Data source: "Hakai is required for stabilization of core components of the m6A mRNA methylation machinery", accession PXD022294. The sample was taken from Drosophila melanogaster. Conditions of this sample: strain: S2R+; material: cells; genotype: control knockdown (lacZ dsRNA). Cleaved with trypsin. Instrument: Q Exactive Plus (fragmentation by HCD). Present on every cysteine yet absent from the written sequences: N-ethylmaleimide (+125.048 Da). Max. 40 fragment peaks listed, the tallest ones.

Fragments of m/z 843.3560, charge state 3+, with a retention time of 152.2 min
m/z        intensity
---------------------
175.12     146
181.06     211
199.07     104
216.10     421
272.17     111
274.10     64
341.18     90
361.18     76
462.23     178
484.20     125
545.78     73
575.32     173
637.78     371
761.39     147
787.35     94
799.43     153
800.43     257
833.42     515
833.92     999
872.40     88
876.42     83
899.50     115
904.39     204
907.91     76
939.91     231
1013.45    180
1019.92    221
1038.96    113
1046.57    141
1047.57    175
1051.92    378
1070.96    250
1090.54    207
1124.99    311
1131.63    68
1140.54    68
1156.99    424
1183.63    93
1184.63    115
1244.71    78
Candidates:
1. SQPLPHCM(+15.99)PEDEM(+15.99)DWLTADR (prob. 0.90)
Calculated mass: 2527.0454 Da; Precursor error: +0.3 ppm; Backbone bonds with an ion: 8 of 19; Protein: Probable ubiquitin carboxyl-terminal hydrolase FAF (faf, P55824); Protein positions: 445-464; Taxon: Drosophila melanogaster; Neutral mass: 2527.046 Da
Assignments: 175.12 [y1] | 199.07 [b2-NH3] | 216.10 [b2] | 361.18 [y3] | 462.23 [y4] | 575.32 [y5] | 761.39 [y6] | 876.42 [y7] | 1019.92 [y16-CH4SO 2+] | 1051.92 [y16 2+] | 1124.99 [y18-CH4SO 2+] | 1156.99 [y18 2+]